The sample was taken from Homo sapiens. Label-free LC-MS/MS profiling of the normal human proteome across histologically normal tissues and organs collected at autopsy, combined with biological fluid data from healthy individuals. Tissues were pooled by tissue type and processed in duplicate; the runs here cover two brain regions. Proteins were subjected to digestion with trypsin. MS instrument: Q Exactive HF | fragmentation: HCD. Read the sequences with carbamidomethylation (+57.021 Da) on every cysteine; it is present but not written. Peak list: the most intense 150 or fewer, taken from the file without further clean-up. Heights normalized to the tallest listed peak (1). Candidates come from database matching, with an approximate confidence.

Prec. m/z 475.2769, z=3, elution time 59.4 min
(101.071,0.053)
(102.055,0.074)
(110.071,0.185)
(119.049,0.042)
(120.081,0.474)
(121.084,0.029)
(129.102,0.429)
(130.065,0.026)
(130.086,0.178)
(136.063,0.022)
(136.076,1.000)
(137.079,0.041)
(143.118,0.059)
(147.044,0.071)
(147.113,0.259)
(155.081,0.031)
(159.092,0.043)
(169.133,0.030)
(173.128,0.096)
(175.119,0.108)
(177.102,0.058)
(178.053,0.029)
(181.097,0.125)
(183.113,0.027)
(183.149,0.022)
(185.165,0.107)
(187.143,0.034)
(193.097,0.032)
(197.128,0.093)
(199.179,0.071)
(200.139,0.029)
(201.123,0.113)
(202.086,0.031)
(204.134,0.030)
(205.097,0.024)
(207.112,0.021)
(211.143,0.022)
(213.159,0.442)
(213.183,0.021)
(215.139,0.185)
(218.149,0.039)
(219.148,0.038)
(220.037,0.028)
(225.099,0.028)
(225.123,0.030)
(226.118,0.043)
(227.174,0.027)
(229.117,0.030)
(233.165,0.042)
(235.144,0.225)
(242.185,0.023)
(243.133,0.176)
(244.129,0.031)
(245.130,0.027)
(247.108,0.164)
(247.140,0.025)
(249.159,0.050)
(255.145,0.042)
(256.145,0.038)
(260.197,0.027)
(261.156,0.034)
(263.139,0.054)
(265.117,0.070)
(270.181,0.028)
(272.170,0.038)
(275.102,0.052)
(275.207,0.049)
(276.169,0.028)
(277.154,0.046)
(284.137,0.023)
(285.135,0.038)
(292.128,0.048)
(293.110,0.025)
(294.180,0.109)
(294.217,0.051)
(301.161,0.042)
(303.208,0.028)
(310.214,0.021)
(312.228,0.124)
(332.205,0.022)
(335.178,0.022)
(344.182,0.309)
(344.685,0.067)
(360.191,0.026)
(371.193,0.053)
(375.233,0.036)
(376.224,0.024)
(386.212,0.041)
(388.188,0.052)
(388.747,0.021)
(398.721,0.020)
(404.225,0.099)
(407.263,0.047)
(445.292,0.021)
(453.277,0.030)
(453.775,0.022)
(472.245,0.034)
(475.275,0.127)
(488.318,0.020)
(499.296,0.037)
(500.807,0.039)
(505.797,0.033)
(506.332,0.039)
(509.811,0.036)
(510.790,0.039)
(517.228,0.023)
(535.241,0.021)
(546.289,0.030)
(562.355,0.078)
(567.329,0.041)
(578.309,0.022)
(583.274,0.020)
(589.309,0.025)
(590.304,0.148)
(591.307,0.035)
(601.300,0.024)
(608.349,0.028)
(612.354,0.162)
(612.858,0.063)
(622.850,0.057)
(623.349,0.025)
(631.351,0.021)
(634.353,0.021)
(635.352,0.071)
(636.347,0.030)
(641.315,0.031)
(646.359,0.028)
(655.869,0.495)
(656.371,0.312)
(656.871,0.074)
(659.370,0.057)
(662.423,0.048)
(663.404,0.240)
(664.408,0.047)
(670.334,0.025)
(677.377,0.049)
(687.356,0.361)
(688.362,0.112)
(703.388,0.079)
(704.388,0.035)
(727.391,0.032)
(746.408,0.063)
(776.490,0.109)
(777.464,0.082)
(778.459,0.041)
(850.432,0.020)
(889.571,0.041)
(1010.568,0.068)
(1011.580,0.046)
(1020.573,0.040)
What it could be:
1) LSGRPPLGFLNPR, probability 99%
PTMs: none
Calculated monoisotopic mass: 1422.8096 Da
Precursor error: -0.5 ppm
Explained intensity: 22%
Bond coverage: 10 of 12
Observed mass: 1422.809 Da
Stretches of unproven order: G3-R4
Annotation: 120.081 [immonium F] | 121.084 [immonium F iso1] | 173.128 [a2+] | 175.119 [y1+] | 183.113 [b2-H2O+] | 201.123 [b2+] | 255.145 [y2-NH3+] | 272.170 [y2+] | 386.212 [y3+] | 475.275 [parent+++] | 499.296 [y4+] | 505.797 [y9++] | 608.349 [b6+] | 612.354 [y11++] | 612.858 [y11++ iso1] | 646.359 [y5+] | 655.869 [y12++] | 656.371 [y12++ iso1] | 656.871 [y12++ iso2] | 703.388 [y6+] | 704.388 [y6+ iso1] | 1010.568 [y9+] | 1011.580 [y9+ iso1]